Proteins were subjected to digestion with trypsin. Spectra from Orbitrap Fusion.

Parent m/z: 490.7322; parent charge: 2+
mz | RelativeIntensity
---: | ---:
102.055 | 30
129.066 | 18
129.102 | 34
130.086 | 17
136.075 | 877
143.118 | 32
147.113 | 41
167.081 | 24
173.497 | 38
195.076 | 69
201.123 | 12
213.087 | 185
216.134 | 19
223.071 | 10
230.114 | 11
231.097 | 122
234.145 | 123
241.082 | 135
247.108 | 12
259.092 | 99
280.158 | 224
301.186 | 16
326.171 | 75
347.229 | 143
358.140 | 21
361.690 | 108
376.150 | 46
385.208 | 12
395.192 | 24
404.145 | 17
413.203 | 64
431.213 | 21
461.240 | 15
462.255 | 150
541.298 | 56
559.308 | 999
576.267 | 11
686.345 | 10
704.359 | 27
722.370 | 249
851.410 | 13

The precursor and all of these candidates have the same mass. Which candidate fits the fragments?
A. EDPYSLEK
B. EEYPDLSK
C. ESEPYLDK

EEYPDLSK, listed as B.

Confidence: 0.99
Labelled peaks:
102.055,a1+
129.102,y1-H2O+
130.086,y1-NH3+
136.075,imm(Y)
147.113,y1+
201.123,int. LS
213.087,int. PD
216.134,y2-H2O+
231.097,a2+
234.145,y2+
241.082,b2-H2O+
259.092,b2+
280.158,y5++
326.171,int. PDL
347.229,y3+
361.690,y6++
376.150,int. YPD
404.145,b3-H2O+
413.203,int. PDLS
462.255,y4+
541.298,y5-H2O+
559.308,y5+
704.359,y6-H2O+
722.370,y6+
851.410,y7+